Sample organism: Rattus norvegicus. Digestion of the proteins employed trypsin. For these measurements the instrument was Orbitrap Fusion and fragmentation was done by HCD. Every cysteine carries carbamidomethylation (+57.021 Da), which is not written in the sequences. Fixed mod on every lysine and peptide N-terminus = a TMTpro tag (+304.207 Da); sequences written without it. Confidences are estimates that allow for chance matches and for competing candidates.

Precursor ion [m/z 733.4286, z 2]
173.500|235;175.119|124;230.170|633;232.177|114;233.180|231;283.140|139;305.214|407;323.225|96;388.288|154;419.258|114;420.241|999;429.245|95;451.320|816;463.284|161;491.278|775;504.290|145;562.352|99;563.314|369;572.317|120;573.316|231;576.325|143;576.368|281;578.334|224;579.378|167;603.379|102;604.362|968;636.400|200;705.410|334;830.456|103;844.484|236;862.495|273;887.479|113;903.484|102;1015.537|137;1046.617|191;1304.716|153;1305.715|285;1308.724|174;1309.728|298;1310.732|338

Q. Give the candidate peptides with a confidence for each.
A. DALEPGQK
Conf.: 0.95
Competing matches: none found

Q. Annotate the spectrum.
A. 283.140 [internal PGQ] | 305.214 [whole tag] | 420.241 [b1] | 451.320 [y1] | 463.284 [a2] | 491.278 [b2] | 562.352 [y2-NH3] | 576.368 [a3] | 579.378 [y2] | 604.362 [b3] | 636.400 [y3] | 830.456 [b5] | 844.484 [y5-H2O] | 862.495 [y5] | 887.479 [b6] | 1015.537 [b7] | 1046.617 [y7]

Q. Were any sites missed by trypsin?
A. Missed sites: 0.

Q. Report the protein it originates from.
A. Adenine phosphoribosyltransferase (Aprt, P36972), residues 115 to 122; the same sequence is also encoded elsewhere (other genes: 1).

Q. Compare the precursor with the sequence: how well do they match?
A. Error in ppm: -0.5 (calculated m/z 733.4289).

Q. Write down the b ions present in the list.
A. b1, b2, b3, b5, b6 and b7.